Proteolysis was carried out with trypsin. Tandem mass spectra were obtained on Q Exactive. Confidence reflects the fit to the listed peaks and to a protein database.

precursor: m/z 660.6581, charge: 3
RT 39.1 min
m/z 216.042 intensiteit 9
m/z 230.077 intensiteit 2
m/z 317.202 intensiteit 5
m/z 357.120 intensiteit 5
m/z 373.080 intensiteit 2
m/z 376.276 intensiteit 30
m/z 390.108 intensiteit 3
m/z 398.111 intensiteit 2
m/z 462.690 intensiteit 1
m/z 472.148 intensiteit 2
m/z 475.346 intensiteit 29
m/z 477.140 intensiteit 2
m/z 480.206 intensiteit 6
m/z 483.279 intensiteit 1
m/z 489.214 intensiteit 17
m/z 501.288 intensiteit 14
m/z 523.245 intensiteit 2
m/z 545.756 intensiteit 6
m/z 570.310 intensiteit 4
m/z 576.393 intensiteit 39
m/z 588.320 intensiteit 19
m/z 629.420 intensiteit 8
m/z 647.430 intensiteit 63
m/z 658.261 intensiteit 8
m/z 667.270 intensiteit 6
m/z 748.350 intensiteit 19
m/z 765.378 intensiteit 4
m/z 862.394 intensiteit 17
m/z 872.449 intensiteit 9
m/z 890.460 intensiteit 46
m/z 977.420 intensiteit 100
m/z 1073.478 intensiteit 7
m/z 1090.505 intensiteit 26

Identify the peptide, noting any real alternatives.
[+229.1629]-SPSSC[+57.0215]NDLY[+79.9663]ATVK[+229.1629]
Assignment confidence: high, 99%

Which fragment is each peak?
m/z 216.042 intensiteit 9 imm(Y(ph))
m/z 230.077 intensiteit 2 internal ND
m/z 317.202 intensiteit 5 b1
m/z 357.120 intensiteit 5 internal LY[+79.9663]
m/z 373.080 intensiteit 2 ?
m/z 376.276 intensiteit 30 y1
m/z 390.108 intensiteit 3 internal C[+57.0215]ND
m/z 398.111 intensiteit 2 ?
m/z 462.690 intensiteit 1 ?
m/z 472.148 intensiteit 2 internal DLY[+79.9663]
m/z 475.346 intensiteit 29 y2
m/z 477.140 intensiteit 2 internal SC[+57.0215]ND
m/z 480.206 intensiteit 6 ?
m/z 483.279 intensiteit 1 b3-H2O
m/z 489.214 intensiteit 17 ?
m/z 501.288 intensiteit 14 b3
m/z 523.245 intensiteit 2 ?
m/z 545.756 intensiteit 6 ?
m/z 570.310 intensiteit 4 b4-H2O
m/z 576.393 intensiteit 39 y3
m/z 588.320 intensiteit 19 b4
m/z 629.420 intensiteit 8 y4-H2O
m/z 647.430 intensiteit 63 y4
m/z 658.261 intensiteit 8 ?
m/z 667.270 intensiteit 6 ?
m/z 748.350 intensiteit 19 b5
m/z 765.378 intensiteit 4 ?
m/z 862.394 intensiteit 17 b6
m/z 872.449 intensiteit 9 y5-H2O
m/z 890.460 intensiteit 46 y5
m/z 977.420 intensiteit 100 b7
m/z 1073.478 intensiteit 7 b8-NH3
m/z 1090.505 intensiteit 26 b8